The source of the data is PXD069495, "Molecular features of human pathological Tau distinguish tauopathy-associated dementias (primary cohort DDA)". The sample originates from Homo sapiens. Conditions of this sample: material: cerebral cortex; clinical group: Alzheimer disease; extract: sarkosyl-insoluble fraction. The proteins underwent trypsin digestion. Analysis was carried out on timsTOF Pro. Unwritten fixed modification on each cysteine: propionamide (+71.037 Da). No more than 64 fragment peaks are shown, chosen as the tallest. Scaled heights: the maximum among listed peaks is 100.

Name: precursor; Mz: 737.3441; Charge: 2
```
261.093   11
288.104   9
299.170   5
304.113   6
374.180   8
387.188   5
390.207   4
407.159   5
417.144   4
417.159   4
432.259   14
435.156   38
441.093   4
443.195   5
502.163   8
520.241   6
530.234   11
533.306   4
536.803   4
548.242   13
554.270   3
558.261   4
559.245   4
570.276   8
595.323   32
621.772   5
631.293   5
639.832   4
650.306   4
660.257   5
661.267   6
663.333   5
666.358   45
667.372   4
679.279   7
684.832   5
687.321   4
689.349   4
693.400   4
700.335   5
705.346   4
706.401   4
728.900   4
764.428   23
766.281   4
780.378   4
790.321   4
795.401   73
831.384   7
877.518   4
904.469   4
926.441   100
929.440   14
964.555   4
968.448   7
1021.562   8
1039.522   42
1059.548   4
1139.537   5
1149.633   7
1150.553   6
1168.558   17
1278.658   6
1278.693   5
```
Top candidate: SSMEIMEAYSVAR
Confidence: near certain
Modifications: none; Monoisotopic mass: 1472.6640 Da; Intensity explained: 65%; From protein: Voltage-gated potassium channel subunit beta-2 (KCNAB2, Q13303); Residues: 191-203; Organism: Homo sapiens; Observed mass: 1472.674 Da
Peak identities: internal-ME (261.093), b3-H2O (288.104), a4 (407.159), b4-H2O (417.144), y4 (432.259), b4 (435.156), a5 (520.241), b5-H2O (530.234), b5 (548.242), y5 (595.323), y11²⁺ (650.306), b6-H2O (661.267), y6 (666.358), b6 (679.279), b7-H2O (790.321), y7 (795.401), y8 (926.441), y9 (1039.522), y10-H2O (1150.553), y10 (1168.558)